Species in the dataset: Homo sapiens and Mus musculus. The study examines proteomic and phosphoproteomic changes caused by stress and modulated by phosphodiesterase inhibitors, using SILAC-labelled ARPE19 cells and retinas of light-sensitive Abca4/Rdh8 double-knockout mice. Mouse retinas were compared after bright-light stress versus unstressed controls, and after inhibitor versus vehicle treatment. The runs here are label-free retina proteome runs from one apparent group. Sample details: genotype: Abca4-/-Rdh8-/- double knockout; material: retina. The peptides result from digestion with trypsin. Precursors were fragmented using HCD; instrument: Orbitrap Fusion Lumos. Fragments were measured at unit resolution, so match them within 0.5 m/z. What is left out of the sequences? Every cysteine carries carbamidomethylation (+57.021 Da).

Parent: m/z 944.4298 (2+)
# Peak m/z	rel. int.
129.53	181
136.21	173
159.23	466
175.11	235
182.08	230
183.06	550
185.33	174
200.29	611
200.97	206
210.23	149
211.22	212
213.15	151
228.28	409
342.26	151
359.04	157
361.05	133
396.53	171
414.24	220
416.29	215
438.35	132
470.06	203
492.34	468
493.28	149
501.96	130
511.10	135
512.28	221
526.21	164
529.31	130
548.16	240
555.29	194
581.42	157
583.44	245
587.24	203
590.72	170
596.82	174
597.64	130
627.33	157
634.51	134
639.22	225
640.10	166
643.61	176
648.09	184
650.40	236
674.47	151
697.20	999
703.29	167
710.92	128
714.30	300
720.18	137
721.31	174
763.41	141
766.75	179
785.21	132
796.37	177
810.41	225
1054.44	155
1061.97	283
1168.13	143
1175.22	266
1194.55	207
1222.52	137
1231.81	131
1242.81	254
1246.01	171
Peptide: QVWDNALYCVM[Oxidation]GPYR
Est. probability: 99%
Lower-ranked matches: none
Mods: oxidation on M11; Elemental formula: C84H122N22O24S2; Calculated monoisotopic mass: 1886.8444 Da; Intensity explained: 36%; Precursor neutral mass: 1886.845 Da; Order not shown by the fragments: Q1-V2, N5-A6, L7-V10, G12-Y14
Annotated peaks: 175.11 y1 | 492.34 y4 | 639.22 y5 | 228.28 b2 | 414.24 b3 | 529.31 b4 | 714.30 b6 | 721.31 y6-NH3 | 512.28 b4-NH3 | 697.20 b6-NH3 | 810.41 b7-NH3 | 200.29 a2 | 136.21 imm Y | 159.23 imm W | 493.28 y4 M+1